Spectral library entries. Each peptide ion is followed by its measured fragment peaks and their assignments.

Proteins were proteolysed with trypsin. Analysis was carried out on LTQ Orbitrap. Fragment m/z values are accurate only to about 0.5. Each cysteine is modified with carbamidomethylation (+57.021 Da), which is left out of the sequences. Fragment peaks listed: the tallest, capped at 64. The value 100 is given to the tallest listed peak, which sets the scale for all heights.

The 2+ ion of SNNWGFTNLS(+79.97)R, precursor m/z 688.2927
316.26 6 b_3
328.24 7
357.25 8 y_3-H3PO4
369.11 14
455.10 6 y_3
466.38 6
467.39 7
471.27 8 y_4-H3PO4
474.13 7 a_4
475.82 18
486.35 6
495.93 6
502.16 13 b_4
521.38 6
524.76 23
526.36 30
538.77 24 y_9-H3PO4++
542.28 11 b_5-NH3
565.05 6
566.67 6
569.08 7 y_4
572.33 11 y_5-H3PO4
575.34 35
577.85 9
612.69 8
614.69 6
616.02 6
621.52 14
622.50 29
626.79 11
630.06 14
630.67 87
631.42 17
670.33 36 y_5
671.22 16 y_5 13C
672.25 9
679.57 100 parent-H2O++
706.13 6 b_6
738.07 12
742.41 10
749.35 7
776.44 36 y_7-H3PO4
777.41 6 y_7-H3PO4 13C
782.65 12
789.48 11 b_7-H2O
790.44 25 b_7-NH3
794.64 7
798.52 10
807.26 6 b_7
817.49 11 y_6
838.48 7
847.53 10
860.33 8
874.41 41 y_7
875.33 7 y_7 13C
880.52 23
888.56 7
939.99 7
950.73 11
962.58 13 y_8-H3PO4
1048.57 22
1060.53 20 y_8
1061.46 7 y_8 13C
1174.73 8
How sure: confident, 99%

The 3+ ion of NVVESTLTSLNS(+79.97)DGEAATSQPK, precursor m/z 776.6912
244.15 22 y_2
313.26 16 b_3
372.24 30 y_3
459.36 35 y_4
560.35 73 y_5
598.06 12
631.18 65 y_6
632.28 23 y_6 13C
642.70 48 y_12++
667.14 14
684.69 16
702.42 69 y_7
703.55 12 y_7 13C
707.47 21
711.32 25
758.72 26
764.60 26
765.23 40 b_15-H3PO4++
784.50 19
785.35 14
793.18 35 y_15++
800.44 15 b_16-H3PO4++
813.53 14
814.19 21 b_15++
818.27 14
831.60 16 y_8
840.44 28 b_16-H2O++
844.34 62 b_8
845.35 13 b_8 13C
849.34 56 b_16++
850.10 28
867.55 11
875.86 22 b_17-H2O++
884.82 66 b_17++
885.63 31
888.13 14
900.44 15 y_17++
926.29 16
927.04 24
935.27 58
935.93 47
943.99 23 y_18++
952.28 12
970.12 95 b_19-H2O++
979.05 47 b_19++
990.53 16
993.97 13 b_20-H3PO4++
999.71 33
1008.72 72 y_19++
1024.55 15
1025.80 21
1026.58 23 b_10-H2O
1034.01 47 b_20-H2O++
1034.69 19
1040.36 15
1041.18 12
1042.80 24
1043.43 38 b_20++
1044.44 13
1048.92 89
1049.62 48
1058.12 100 y_20++
1158.66 15 b_11
1241.51 25
How sure: confident, 98%